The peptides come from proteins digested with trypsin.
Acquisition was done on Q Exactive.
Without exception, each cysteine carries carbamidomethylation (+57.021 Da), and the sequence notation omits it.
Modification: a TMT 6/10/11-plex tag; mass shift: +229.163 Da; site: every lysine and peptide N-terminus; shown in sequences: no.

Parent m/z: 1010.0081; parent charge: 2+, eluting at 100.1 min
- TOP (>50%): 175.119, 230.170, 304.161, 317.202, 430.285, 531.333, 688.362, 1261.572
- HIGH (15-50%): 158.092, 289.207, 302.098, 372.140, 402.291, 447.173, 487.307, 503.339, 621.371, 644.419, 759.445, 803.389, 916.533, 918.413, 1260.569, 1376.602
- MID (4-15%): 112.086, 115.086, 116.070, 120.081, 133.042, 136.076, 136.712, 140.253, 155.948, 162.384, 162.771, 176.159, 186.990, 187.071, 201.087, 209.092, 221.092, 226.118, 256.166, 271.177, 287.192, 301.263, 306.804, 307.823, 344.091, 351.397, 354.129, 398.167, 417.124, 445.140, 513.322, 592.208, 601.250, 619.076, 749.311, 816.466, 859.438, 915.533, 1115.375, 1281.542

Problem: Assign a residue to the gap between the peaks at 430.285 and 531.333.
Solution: A gap of 101.048 fits threonine (T), residue mass 101.048.

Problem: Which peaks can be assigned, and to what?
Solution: 112.086: Imm-R-NH3 | 158.092: y1-NH3 | 175.119: y1 | 187.071: internal-AD | 201.087: internal-AE | 230.170: tag ion | 256.166: internal-ALA | 289.207: a1 | 302.098: internal-ADD | 304.161: y2 | 317.202: b1 | 402.291: a2 | 417.124: internal-ADDD | 430.285: b2 | 503.339: a3 | 513.322: b3-H2O | 531.333: b3 | 644.419: b4 | 688.362: y6 | 759.445: b5 | 803.389: y7 | 816.466: b6 | 915.533: b7 | 918.413: y8 | 1260.569: y12 | 1261.572: y12 iso1

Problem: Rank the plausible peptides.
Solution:
1. SLTIN[Deamidated]GVADDDALAEER [99%]